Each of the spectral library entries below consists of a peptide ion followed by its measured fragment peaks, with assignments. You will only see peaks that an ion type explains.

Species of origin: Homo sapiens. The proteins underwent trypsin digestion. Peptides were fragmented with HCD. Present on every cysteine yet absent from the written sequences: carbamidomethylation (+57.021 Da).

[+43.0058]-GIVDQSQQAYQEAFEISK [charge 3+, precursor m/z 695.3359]
101.072 246 "immonium Q"
102.055 123 "immonium E"
120.081 660 "immonium F"
129.103 277 "y1-H2O"
130.086 107 "y1-NH3"
136.076 751 "immonium Y"
147.113 213 "y1"
186.124 265 "a2"
214.119 999 "b2"
234.145 378 "y2"
285.192 104 "a3"
313.187 326 "b3"
331.125 65 "internal-DQS"
343.161 117 "internal-VDQ"
344.158 102 "internal-QSQ"
347.229 196 "y3"
348.155 84 "internal-EAF"
415.194 66 "internal-SQQA"
428.214 68 "b4"
459.185 86 "internal-DQSQ"
467.237 96 "y8-H2O++"
476.272 192 "y4"
623.340 224 "y5"
823.419 383 "y7"
899.426 75 "b8"
934.456 231 "y8-NH3"
951.480 254 "y8"
970.457 84 "b9"
1114.543 310 "y9"
1185.579 241 "y10"
1313.642 115 "y11"
Assignment confidence: almost certain, 99%

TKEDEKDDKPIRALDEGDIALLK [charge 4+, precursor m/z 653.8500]
102.055 56 "immonium E"
129.102 999 "y1-H2O"
130.086 132 "y1-NH3"
147.112 222 "y1"
212.140 43 "b2-H2O"
230.150 122 "b2"
242.187 34 "y2-H2O"
260.196 144 "y2"
373.282 39 "y3"
444.319 42 "y4"
474.220 42 "b4"
481.210 33 "b8++"
545.255 80 "b9++"
551.334 34 "y15+++"
557.398 73 "y5"
589.671 89 "y16+++"
628.010 29 "y17+++"
649.349 54 "p-H2O++++"
649.600 94 "p-NH3++++"
649.851 71 "p-NH3++++ isotope"
666.396 41 "internal-PIRALD"
670.712 80 "y18+++"
686.002 67 "b18+++"
713.722 76 "y19+++"
713.929 20 "y13++"
719.384 30 "b12-H2O++"
723.697 33 "b19+++"
747.382 38 "b20+++"
752.078 46 "y20+++"
762.440 348 "y14++"
795.081 333 "y21+++"
826.498 60 "y15++"
828.379 47 "b7-H2O"
846.392 50 "b7"
858.498 47 "y8"
883.996 39 "y16++"
941.509 43 "y17++"
1028.492 121 "b18++"
1085.035 31 "b19++"
1120.549 66 "b20++"
Assignment confidence: almost certain, 99%